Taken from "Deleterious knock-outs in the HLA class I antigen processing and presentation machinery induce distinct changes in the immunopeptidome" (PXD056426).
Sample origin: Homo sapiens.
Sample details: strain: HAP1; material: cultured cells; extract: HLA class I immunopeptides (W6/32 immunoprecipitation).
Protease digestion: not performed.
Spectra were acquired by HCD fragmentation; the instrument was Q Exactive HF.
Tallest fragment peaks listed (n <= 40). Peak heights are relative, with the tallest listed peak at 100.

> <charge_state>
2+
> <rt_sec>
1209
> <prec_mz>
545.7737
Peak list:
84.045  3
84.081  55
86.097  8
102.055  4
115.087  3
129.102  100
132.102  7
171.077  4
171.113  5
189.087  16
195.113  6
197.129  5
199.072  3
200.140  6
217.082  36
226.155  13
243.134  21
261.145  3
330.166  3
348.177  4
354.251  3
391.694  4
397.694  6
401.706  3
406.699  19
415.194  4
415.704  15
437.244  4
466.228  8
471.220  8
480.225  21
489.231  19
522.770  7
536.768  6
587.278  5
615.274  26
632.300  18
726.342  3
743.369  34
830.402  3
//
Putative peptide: REEEAKSEL
Conf.: 99%
Modifications: none | Precursor error: +2.4 ppm | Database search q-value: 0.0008 | Protein match: Translation initiation factor eIF2B subunit delta (EIF2B4, Q9UI10) | Residues: 292-300 | Taxon: Homo sapiens | Observed mass: 1089.533 Da | Residues whose order the peaks leave open: R1-E3, E4-A5
Peak assignments:
  84.081 immonium K-NH3
  743.369 b6
  615.274 b5
  243.134 y2-H2O
  480.225 b8^2
  406.699 b7-H2O^2
  415.704 b7^2
  86.097 immonium L/I
  471.220 b8-H2O^2
  132.102 y1
  536.768 prec-H2O^2
  587.278 a5
  415.194 b3
  102.055 immonium E
  348.177 y3
  261.145 y2
  830.402 b7
  726.342 b6-NH3
  84.045 immonium E-H2O
  330.166 y3-H2O